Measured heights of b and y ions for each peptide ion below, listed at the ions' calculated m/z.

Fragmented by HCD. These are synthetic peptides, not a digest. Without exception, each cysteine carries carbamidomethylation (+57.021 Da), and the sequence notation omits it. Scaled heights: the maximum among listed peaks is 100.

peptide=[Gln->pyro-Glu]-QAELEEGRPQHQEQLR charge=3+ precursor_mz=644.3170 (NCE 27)
[175.1190 3] "y1"
[183.0764 8] "b2"
[312.1190 21] "b3"
[405.7145 5] "y6^2"
[416.2616 2] "y3"
[425.2031 16] "b4"
[518.2701 7] "y8^2"
[545.3042 5] "y4"
[554.2457 6] "b5"
[596.3207 3] "y9^2"
[624.8314 50] "y10^2"
[629.7942 4] "b11^2"
[673.3628 10] "y5"
[689.3527 89] "y11^2"
[693.8235 3] "b12^2"
[753.8740 100] "y12^2"
[758.3448 2] "b13^2"
[810.4217 28] "y6"
[822.3741 1] "b14^2"
[874.9374 2] "y14^2"
[896.4108 4] "b8"
[1035.5330 2] "y8"
[1121.5222 3] "b10"

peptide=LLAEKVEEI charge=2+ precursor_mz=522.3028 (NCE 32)
[132.1019 28] "y1"
[227.1754 47] "b2"
[298.2125 4] "b3"
[489.2555 3] "y4"
[617.3505 22] "y5"
[654.4185 5] "b6"
[746.3931 20] "y6"
[783.4611 9] "b7"
[817.4302 100] "y7"
[912.5037 12] "b8"
[930.5142 22] "y8"

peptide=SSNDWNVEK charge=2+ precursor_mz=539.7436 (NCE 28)
[147.1128 32] "y1"
[175.0713 51] "b2"
[276.1554 30] "y2"
[289.1143 3] "b3"
[375.2238 21] "y3"
[404.1412 14] "b4"
[452.7116 9] "y7^2"
[489.2667 42] "y4"
[496.2276 7] "y8^2"
[590.2205 3] "b5"
[675.3461 62] "y5"
[704.2634 2] "b6"
[790.3730 66] "y6"
[803.3318 3] "b7"
[904.4159 100] "y7"
[991.4479 13] "y8"

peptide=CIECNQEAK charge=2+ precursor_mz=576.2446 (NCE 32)
[147.1128 16] "y1"
[218.1499 16] "y2"
[274.1220 29] "b2"
[403.1646 13] "b3"
[475.2511 7] "y4"
[589.2940 18] "y5"
[749.3246 37] "y6"
[878.3672 100] "y7"
[991.4513 6] "y8"

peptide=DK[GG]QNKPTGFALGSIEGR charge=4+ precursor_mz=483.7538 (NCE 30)
[175.1190 6] "y1"
[232.1404 37] "y2"
[237.6372 11] "y4^2"
[281.1532 3] "y5^2"
[309.6639 2] "y6^2"
[358.1721 8] "b2"
[361.1830 100] "y3"
[463.7382 2] "b7^2"
[474.2671 32] "y4"
[486.2307 7] "b3"
[492.2489 7] "b8^2"
[561.2991 27] "y5"
[565.7831 22] "b9^2"
[601.3016 49] "b10^2"
[618.3206 100] "y6"
[657.8437 6] "b11^2"
[686.3544 7] "b12^2"
[728.3686 6] "b5"
[729.8704 4] "b13^2"
[731.4046 9] "y7"
[983.4905 4] "b8"
[1201.5961 4] "b10"

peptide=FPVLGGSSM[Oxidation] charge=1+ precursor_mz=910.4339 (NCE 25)
[166.0532 6] "y1"
[245.1284 10] "b2"
[253.0853 11] "y2"
[340.1173 5] "y3"
[344.1969 28] "b3"
[397.1388 8] "y4"
[454.1602 49] "y5"
[457.2809 46] "b4"
[514.3024 26] "b5"
[567.2443 100] "y6"
[571.3239 26] "b6"
[658.3559 38] "b7"
[666.3127 10] "y7"
[745.3879 27] "b8"
[763.3655 28] "y8"

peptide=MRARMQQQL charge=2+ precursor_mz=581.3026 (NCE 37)
[132.1019 53] "y1"
[258.1472 42] "b4^2"
[288.1489 31] "b2"
[323.6674 33] "b5^2"
[387.6967 78] "b6^2"
[437.7318 94] "y7^2"
[451.7260 92] "b7^2"
[646.3276 61] "b5"
[774.3862 58] "b6"
[874.4564 100] "y7"

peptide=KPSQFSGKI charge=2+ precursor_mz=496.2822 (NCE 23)
[132.1019 17] "y1"
[226.1550 19] "b2"
[260.1969 5] "y2"
[313.1870 2] "b3"
[317.2183 6] "y3"
[404.2504 4] "y4"
[430.7349 100] "b8^2"
[432.2347 24] "y8^2"
[441.2456 9] "b4"
[551.3188 5] "y5"
[588.3140 14] "b5"
[675.3461 24] "b6"
[679.3774 4] "y6"
[732.3675 59] "b7"
[766.4094 20] "y7"
[860.4625 30] "b8"
[863.4622 65] "y8"

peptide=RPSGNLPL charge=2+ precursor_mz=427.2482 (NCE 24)
[229.1547 91] "y2"
[313.1745 5] "b6^2"
[342.2387 2] "y3"
[361.7008 8] "b7^2"
[512.2576 12] "b5"
[625.3416 100] "b6"

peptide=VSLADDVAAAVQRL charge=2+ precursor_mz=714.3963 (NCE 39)
[132.1019 2] "y1"
[187.1077 40] "b2"
[288.2030 13] "y2"
[300.1918 12] "b3"
[371.2289 6] "b4"
[416.2616 20] "y3"
[486.2558 7] "b5"
[515.3300 23] "y4"
[586.3671 36] "y5"
[601.2828 5] "b6"
[657.4042 52] "y6"
[728.4413 100] "y7"
[827.5098 45] "y8"
[942.5367 35] "y9"
[1057.5636 47] "y10"
[1128.6007 47] "y11"
[1241.6848 8] "y12"
[1328.7168 7] "y13"

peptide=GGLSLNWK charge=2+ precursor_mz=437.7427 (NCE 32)
[115.0502 6] "b2"
[147.1128 7] "y1"
[228.1343 11] "b3"
[315.1663 23] "b4"
[333.1921 31] "y2"
[428.2504 1] "b5"
[447.2350 27] "y3"
[560.3191 24] "y4"
[647.3511 100] "y5"
[760.4352 6] "y6"

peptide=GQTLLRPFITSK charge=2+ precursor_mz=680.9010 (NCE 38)
[147.1128 76] "y1"
[186.0873 91] "b2"
[234.1448 100] "y2"
[287.1350 49] "b3"
[335.1925 58] "y3"
[383.7321 2] "b7^2"
[400.2191 10] "b4"
[448.2766 11] "y4"
[457.2664 6] "b8^2"
[513.3031 5] "b5"
[588.3610 5] "y10^2"
[595.3450 2] "y5"
[652.3903 8] "y11^2"
[669.4042 40] "b6"
[692.3978 28] "y6"
[766.4570 2] "b7"
[848.4988 18] "y7"
[913.5254 52] "b8"
[961.5829 39] "y8"
[1026.6095 30] "b9"
[1074.6670 31] "y9"
[1127.6571 18] "b10"
[1175.7147 60] "y10"
[1214.6892 7] "b11"

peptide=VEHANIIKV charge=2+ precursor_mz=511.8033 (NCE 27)
[118.0863 5] "y1"
[229.1183 17] "b2"
[246.1812 61] "y2"
[332.6743 2] "b6^2"
[359.2653 7] "y3"
[366.1772 19] "b3"
[397.7478 100] "y7^2"
[437.2143 9] "b4"
[453.2638 16] "b8^2"
[462.2691 44] "y8^2"
[551.2573 16] "b5"
[586.3923 7] "y5"
[657.4294 20] "y6"
[664.3413 75] "b6"
[777.4254 95] "b7"
[794.4883 34] "y7"
[905.5203 4] "b8"
[923.5309 8] "y8"

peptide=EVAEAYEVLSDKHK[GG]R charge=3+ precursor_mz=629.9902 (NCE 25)
[175.1190 2] "y1"
[229.1183 10] "b2"
[300.1554 3] "b3"
[341.7090 2] "y4^2"
[417.2568 1] "y2"
[429.1980 2] "b4"
[442.7385 3] "y6^2"
[499.2805 6] "y7^2"
[548.8147 9] "y8^2"
[613.3360 23] "y9^2"
[682.4107 2] "y4"
[694.8677 58] "y10^2"
[730.3862 86] "y11^2"
[794.9075 40] "y12^2"
[797.4377 1] "y5"
[830.4261 100] "y13^2"
[879.9603 2] "y14^2"
[884.4697 4] "y6"
[997.5538 3] "y7"